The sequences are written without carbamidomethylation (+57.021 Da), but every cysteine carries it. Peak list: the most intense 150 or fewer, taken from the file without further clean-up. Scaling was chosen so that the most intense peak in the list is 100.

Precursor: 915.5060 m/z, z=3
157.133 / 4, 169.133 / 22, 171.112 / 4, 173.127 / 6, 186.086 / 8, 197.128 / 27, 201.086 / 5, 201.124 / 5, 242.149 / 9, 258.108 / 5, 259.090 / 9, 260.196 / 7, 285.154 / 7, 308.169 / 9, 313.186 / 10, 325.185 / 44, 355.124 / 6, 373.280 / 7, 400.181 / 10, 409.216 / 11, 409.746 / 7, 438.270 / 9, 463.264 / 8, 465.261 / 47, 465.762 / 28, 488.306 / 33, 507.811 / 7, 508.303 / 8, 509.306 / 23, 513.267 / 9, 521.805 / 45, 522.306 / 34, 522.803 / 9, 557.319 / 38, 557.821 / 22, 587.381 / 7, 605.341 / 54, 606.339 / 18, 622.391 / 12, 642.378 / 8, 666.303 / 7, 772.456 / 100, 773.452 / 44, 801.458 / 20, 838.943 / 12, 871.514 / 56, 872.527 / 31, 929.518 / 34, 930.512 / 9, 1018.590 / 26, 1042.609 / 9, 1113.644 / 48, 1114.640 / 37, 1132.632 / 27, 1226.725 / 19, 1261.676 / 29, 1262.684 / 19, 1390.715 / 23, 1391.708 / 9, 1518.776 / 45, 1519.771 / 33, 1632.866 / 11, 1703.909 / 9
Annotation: 772.456: y7, 871.514: y8, 605.341: b6, 1113.644: b11, 465.261: b9²⁺, 1518.776: y14, 521.805: b10²⁺, 325.185: PVQ internal, 557.319: b11²⁺, 1114.640: b11+i, 522.306: b10²⁺+i, 929.518: b9, 488.306: y4, 1519.771: y14+i, 1261.676: y11, 465.762: b9²⁺+i, 1132.632: y10, 197.128: PV internal, 1018.590: y9, 1390.715: y12, 509.306: PVQLA internal, 169.133: PV-CO internal, 557.821: b11²⁺+i, 801.458: b8, 1262.684: y11+i, 1226.725: b12, 606.339: b6+i, 622.391: PVQLAI internal, 409.216: b4, 313.186: QLA internal, 400.181: GQVD internal, 1042.609: b10, 522.803: b10²⁺+2i, 308.169: b3, 242.149: QL internal, 438.270: PVQL internal, 1391.708: y12+i, 259.090: EE internal, 642.378: b13²⁺, 186.086: GQ internal, 260.196: y2, 373.280: y3, 285.154: VGQ internal, 587.381: y5, 201.086: AE internal, 258.108: GAE internal, 171.112: b2
Candidate sequences:
1. LGHTPVPVQLAIGAEENFVGQVDLIK (confidence 99%)
Modifications: none; Theoretical neutral mass: 2743.4909 Da; Precursor error: +1.9 ppm; Explained intensity: 86%; Species: Pseudomonas aeruginosa; Neutral mass: 2743.496 Da; Stretches of unproven order: L1-G2, P5-V6, P7-V8, G20-Q21, I25-K26

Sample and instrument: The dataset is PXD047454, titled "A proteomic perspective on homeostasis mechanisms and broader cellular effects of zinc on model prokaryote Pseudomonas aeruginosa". The biological source of the sample is Pseudomonas aeruginosa PAO1. Peptides were produced with trypsin as the protease. Which instrument? Q Exactive.